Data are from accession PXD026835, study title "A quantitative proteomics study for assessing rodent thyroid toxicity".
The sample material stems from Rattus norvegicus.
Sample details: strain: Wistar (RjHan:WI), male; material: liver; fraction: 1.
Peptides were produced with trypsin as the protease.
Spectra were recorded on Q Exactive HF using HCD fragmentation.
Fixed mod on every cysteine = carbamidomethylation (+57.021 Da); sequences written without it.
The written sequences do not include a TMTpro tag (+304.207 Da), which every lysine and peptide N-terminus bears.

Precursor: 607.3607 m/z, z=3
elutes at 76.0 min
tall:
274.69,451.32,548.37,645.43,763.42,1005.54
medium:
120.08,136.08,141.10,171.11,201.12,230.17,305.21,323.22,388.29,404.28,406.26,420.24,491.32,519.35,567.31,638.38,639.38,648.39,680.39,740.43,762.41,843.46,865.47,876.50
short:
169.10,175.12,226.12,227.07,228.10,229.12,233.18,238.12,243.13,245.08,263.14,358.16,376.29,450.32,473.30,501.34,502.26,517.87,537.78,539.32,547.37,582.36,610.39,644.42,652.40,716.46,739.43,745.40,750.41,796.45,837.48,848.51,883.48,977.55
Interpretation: TIEDIEVAPPK
Est. probability: 99%
Alternative assignments: none in contention
PTMs: only the fixed ones
Elemental formula: C70[13C]14H140N14[15N]4O25
Theoretical neutral mass: 1819.0588 Da
Matched intensity: 70%
Bond coverage: 10 of 10
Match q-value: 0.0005
Neutral mass: 1819.060 Da
Order not shown by the fragments: none
Marked peaks: 141.10 int. AP-CO; 169.10 int. AP; 171.11 int. VA; 201.12 int. DI-CO; 227.07 int. ED-H2O; 229.12 int. DI; 243.13 int. IE; 245.08 int. ED; 274.69 y2++; 305.21 tag ion; 323.22 y3++; 358.16 int. IED; 406.26 b1; 451.32 y1; 501.34 b2-H2O; 519.35 b2; 548.37 y2; 645.43 y3; 648.39 b3; 716.46 y4; 745.40 b4-H2O; 763.42 b4; 848.51 a5; 876.50 b5; 977.55 a6; 1005.54 b6